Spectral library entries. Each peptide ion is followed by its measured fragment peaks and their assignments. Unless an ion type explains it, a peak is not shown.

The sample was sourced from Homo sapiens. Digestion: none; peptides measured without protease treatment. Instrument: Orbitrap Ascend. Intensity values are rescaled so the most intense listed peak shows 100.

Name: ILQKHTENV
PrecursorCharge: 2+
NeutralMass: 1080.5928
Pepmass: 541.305
         m/z      rel_int        label
======================================
    1081.605          100       parent
     968.518           50           y8
     855.436           30           y7
     199.181           24           a2
     837.419           13        y7-18
     727.376           12           y6
     838.407            9        y7-17
     850.484            8           b7
     428.219            7         y7^2
     602.378            7        b5-18
     227.176            6           b2
     599.277            5           y5
     110.071            5   immonium H
     425.743            5         b7^2
     832.466            4        b7-18
     474.253            3      b8-17^2
     355.235            2           b3
     462.220            2           y4
Estimated confidence: almost certain, 99%

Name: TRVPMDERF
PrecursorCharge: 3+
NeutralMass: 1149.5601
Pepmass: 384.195
         m/z      rel_int        label
======================================
     357.225          100           b3
     566.257           66           y4
     451.231           45           y3
     258.156           30           b2
     329.230           14           a3
     241.130           12        b2-17
     697.298           12           y5
     322.188            9           y2
     120.081            9   immonium F
     794.347            7           y6
     426.282            6           a4
     401.178            4      int DER
     286.151            4       int ER
     433.219            3        y3-18
     557.324            3           a5
     585.316            3           b5
     227.642            3         b4^2
     217.082            3    int DE-28
     548.247            2        y4-18
     245.077            2       int DE
     454.277            2           b4
     344.128            2      int PMD
     339.214            2        b3-18
     525.264            2         y8^2
     166.086            1           y1
     700.343            1           b6
Estimated confidence: almost certain, 99%

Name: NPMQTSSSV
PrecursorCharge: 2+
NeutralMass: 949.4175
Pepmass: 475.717
         m/z      rel_int        label
======================================
     205.118          100           y2
     815.334           64        b8-18
     471.201           55           b4
     118.086           46           y1
     728.306           43        b7-18
     572.248           35           b5
     641.271           34        b6-18
     357.159           33      int PMQ
     343.143           32           b3
     187.108           24        y2-18
     212.103           22           b2
     659.282           20           b6
     554.240           20        b5-18
     325.134           17        b3-18
     195.077           17        b2-17
     746.312           15           b7
     326.116           15        b3-17
     833.345           15           b8
     454.177           14        b4-17
Estimated confidence: almost certain, 98%

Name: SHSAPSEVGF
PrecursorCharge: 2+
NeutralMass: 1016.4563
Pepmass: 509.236
         m/z      rel_int        label
======================================
     120.081          100   immonium F
     696.291           92           b7
     166.087           63           y1
     223.108           57           y2
     795.357           55           b8
     110.071           50   immonium H
     678.285           49        b7-18
     852.381           34           b9
     225.097           24           b2
     383.166           24           b4
     777.346           24        b8-18
     365.156           21        b4-18
Estimated confidence: almost certain, 99%